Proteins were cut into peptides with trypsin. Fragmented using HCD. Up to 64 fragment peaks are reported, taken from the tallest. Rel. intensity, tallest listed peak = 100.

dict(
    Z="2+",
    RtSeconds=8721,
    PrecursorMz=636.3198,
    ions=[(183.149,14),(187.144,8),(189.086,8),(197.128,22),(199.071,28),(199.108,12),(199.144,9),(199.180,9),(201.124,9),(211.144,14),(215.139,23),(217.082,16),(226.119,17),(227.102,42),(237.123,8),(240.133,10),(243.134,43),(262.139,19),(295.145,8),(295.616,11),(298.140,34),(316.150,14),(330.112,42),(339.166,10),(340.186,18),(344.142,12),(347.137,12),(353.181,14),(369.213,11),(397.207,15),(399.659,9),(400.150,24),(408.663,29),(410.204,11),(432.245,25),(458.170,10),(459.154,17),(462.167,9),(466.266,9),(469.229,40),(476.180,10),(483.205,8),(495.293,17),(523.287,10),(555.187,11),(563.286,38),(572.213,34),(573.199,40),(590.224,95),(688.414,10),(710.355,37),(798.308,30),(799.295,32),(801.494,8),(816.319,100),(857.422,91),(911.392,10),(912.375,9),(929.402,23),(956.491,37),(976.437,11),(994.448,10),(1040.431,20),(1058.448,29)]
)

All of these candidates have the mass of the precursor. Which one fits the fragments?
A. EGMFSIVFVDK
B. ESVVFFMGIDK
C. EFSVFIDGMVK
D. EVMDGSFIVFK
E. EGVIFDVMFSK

Option B. b and y ion matches: 1 for A, 8 for B, 0 for C, 0 for D and 0 for E.

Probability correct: 99%
Ion assignments: a2+ (189.086); b2-H2O+ (199.071); b2+ (217.082); y2+ (262.139); b3-H2O+ (298.140); b3+ (316.150); b4-H2O+ (397.207); y4+ (432.245); internal FFMG (483.205); y5+ (563.286); y6+ (710.355); y7+ (857.422); y8+ (956.491)